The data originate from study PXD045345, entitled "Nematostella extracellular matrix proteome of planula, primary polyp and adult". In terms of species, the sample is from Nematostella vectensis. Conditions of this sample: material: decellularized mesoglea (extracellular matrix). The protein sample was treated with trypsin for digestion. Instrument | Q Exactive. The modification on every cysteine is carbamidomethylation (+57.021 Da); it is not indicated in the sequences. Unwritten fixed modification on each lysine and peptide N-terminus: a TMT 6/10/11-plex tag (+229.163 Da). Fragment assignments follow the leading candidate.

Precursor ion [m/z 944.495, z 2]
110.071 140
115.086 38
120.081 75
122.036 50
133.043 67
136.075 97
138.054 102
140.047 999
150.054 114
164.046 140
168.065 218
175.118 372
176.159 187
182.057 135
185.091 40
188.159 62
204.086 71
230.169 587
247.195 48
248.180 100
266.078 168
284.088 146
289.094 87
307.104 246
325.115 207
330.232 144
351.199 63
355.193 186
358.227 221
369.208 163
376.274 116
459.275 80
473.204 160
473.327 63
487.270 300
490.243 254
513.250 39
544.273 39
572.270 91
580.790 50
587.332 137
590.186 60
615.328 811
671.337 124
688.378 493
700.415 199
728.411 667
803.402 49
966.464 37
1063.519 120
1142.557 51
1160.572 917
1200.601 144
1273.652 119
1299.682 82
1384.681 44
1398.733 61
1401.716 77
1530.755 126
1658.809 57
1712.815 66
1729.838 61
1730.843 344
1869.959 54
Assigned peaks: 136.075: imm. Y, 175.118: y1, 185.091: int(PS), 230.169: tag ion, 330.232: a1, 358.227: b1, 459.275: a2, 473.204: int(PPYD), 487.270: b2, 490.243: y4, 572.270: int(PPYDV), 580.790: y10(2+), 587.332: a3, 615.328: b3, 671.337: int(PPYDVV), 688.378: y6, 700.415: a4, 728.411: b4, 803.402: y7, 966.464: y8, 1063.519: y9, 1142.557: y10-H2O, 1160.572: y10, 1200.601: b8, 1273.652: y11, 1299.682: b9, 1384.681: y12-NH3, 1398.733: b10, 1401.716: y12, 1530.755: y13
Assignment: QEQLPPYDVVPSMR
Chance of being right: 0.99
Competing matches: nothing close
Modified residues: only the fixed ones
Monoisotopic mass: 1886.9763 Da
Share of listed intensity explained: 59%
Backbone bonds with an ion: 11 of 13
Precursor neutral mass: 1886.975 Da
Stretches of unproven order: P11-M13